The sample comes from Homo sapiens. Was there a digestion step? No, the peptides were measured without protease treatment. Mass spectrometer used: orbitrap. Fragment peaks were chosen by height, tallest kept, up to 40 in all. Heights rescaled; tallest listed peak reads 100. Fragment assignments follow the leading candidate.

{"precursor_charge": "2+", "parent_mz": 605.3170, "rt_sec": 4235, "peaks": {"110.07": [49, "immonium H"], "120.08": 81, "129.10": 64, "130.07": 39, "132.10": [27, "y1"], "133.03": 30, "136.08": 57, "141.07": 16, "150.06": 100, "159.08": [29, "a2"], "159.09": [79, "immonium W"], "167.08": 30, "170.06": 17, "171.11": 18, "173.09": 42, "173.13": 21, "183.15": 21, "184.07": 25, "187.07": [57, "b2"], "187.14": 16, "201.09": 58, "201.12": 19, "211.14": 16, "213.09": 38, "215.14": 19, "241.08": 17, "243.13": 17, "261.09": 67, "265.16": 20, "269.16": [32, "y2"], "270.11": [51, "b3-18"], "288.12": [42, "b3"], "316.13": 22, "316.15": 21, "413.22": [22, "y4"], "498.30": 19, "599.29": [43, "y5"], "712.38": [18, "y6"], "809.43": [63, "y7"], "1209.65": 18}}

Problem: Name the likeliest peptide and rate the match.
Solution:
* GETLPLWGSHL - 99%

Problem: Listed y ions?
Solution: y1, y2, y4, y5, y6 and y7.

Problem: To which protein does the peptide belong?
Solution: Transmembrane protein 214 (TMEM214, Q6NUQ4), residues 544 to 554.